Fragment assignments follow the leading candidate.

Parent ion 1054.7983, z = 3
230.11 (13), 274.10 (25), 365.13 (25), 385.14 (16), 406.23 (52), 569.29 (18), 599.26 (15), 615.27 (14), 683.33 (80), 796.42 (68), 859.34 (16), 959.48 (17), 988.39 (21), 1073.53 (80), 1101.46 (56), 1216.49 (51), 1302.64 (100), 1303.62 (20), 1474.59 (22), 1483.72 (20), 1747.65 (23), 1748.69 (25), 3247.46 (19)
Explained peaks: {"internal-TQ": 230.11, "internal-TGD": 274.10, "b(3)": 365.13, "y(4)": 406.23, "y(5)": 569.29, "b(5)": 615.27, "y(6)": 683.33, "y(7)": 796.42, "b(7)": 859.34, "y(8)": 959.48, "b(8)": 988.39, "y(9)": 1073.53, "b(9)": 1101.46, "b(10)": 1216.49, "y(11)": 1302.64, "b(12)": 1474.59, "b(15)": 1747.65}
Candidates, best first:
1) C[+57.0215]GFIHEDELDEETGDITQNYINYGTTK	0.99
Mods: carbamidomethylation on C1; Molecular formula: C135H200N34O52S; Theoretical neutral mass: 3161.3772 Da; Bond coverage: 15 of 26; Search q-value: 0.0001; Protein: Vesicular glutamate transporter 2 (Slc17a6, Q8BLE7); Residues: 516-542; Protein's organism: Mus musculus; Observed mass: 3161.373 Da; Order not shown by the fragments: C1-F3, I4-H5, E6-D7, T13-D15, T17-Q18, G24-K27

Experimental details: The sample comes from Mus musculus. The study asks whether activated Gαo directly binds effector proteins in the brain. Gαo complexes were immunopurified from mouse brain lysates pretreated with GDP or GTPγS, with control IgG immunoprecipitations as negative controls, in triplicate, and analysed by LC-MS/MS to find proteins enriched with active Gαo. Experimental condition: material: whole brain lysate immunoprecipitate; treatment: anti-Gαo IP, GDP; dose: 100 µM nucleotide; extract: gel plug in-gel tryptic digest. Cleavage enzyme: trypsin. Which instrument? Q Exactive Plus.